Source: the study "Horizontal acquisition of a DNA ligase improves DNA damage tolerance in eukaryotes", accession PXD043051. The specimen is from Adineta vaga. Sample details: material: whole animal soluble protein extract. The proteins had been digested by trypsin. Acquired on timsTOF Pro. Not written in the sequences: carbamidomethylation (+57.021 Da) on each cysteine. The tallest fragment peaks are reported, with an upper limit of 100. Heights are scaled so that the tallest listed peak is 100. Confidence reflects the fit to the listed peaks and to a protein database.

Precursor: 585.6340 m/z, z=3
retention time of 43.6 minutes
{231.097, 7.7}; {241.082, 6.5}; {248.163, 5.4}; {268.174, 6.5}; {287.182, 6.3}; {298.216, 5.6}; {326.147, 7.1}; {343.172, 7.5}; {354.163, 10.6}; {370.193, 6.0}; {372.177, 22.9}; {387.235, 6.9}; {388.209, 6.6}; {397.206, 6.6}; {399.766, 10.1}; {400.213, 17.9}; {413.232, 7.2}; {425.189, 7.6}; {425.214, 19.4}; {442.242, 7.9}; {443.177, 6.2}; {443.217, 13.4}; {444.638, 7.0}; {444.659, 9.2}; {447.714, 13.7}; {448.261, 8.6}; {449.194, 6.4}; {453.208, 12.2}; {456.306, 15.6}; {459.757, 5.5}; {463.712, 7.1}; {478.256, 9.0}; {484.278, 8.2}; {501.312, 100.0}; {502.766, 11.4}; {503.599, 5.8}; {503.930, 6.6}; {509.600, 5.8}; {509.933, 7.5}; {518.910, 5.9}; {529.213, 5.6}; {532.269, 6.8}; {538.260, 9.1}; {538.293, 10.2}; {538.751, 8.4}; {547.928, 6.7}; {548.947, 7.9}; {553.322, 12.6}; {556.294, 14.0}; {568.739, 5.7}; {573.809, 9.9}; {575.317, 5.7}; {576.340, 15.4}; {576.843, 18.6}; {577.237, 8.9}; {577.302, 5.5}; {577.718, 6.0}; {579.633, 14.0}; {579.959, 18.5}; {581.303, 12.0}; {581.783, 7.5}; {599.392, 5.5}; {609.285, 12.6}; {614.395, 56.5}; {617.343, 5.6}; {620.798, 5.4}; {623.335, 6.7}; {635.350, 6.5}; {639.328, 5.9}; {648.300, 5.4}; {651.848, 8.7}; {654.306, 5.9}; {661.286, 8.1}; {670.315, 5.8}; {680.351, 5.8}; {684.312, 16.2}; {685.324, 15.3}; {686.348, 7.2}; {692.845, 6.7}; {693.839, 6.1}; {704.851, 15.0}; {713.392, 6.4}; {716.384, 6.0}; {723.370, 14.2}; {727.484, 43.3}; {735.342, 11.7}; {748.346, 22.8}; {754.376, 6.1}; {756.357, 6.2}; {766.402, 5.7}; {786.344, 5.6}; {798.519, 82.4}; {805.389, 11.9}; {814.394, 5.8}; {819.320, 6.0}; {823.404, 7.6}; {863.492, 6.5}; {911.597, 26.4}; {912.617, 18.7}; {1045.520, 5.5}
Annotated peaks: 248.163: y2 +TK; 478.256: y4 +ET; 609.285: y5 +M; 756.357: y6 +F; 651.848: y11++; 509.600: y13+++ +SH; 453.208: b4; 581.303: b5 +K; 573.809: b10++; 639.328: b11++ +M; 754.376: b13++ +ET; 425.214: a4; 579.633: prec-H2O+++; 579.959: prec-NH3+++; 509.933: y13+++ 13C
Suggested sequence: LDSHKPLAHFMETTK, 0.35
Neutral mass: 1753.880 Da